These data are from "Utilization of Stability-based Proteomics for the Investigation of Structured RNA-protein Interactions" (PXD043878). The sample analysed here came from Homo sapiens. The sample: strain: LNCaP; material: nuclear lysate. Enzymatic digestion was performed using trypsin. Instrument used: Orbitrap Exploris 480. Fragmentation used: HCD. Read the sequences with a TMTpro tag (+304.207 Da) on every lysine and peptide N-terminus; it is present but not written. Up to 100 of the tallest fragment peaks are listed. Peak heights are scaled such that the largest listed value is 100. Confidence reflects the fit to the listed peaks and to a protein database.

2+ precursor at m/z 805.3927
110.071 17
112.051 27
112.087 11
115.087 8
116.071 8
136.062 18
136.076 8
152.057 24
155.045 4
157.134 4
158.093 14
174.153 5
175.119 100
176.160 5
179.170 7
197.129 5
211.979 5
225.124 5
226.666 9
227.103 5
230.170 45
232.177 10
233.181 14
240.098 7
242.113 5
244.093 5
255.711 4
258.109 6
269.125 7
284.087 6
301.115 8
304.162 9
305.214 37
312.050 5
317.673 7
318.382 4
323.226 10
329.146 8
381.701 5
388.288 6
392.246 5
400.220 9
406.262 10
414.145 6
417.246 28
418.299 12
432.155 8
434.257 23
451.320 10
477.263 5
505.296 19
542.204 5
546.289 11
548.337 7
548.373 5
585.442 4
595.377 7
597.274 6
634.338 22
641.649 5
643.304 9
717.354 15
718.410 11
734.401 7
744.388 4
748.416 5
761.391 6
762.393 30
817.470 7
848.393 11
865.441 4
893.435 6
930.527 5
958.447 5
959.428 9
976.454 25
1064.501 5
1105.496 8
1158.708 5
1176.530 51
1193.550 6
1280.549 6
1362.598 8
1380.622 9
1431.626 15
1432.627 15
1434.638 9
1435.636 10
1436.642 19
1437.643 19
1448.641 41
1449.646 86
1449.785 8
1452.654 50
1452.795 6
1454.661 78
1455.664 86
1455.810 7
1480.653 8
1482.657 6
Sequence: EAEQMGNELER, 0.99
PTMs: only the fixed ones; Calculated mass: 1608.7738 Da; Precursor error: -1.8 ppm; Bonds covered: 9 of 10; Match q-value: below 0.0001; From protein: Nuclear mitotic apparatus protein 1 (NUMA1, Q14980); Taxon: Homo sapiens; Observed mass: 1608.771 Da; Order not fixed by the main ion series: G6-N7
Peak assignments: 175.119 [y1]; 304.162 [y2]; 417.246 [y3]; 546.289 [y4]; 717.354 [y6]; 848.393 [y7]; 976.454 [y8]; 1105.496 [y9]; 1176.530 [y10]; 434.257 [b1]; 505.296 [b2]; 634.338 [b3]; 762.393 [b4]; 893.435 [b5]; 1064.501 [b7]; 1193.550 [b8]; 158.093 [y1-NH3]; 400.220 [y3-NH3]; 643.304 [y5-NH3]; 958.447 [y8-H2O]; 959.428 [y8-NH3]; 744.388 [b4-H2O]; 406.262 [a1]; 734.401 [a4]; 865.441 [a5]; 301.115 [GNE internal]; 329.146 [AEQ internal]; 432.155 [MGNE internal]; 112.087 [imm(R-NH3)]; 305.214 [whole tag]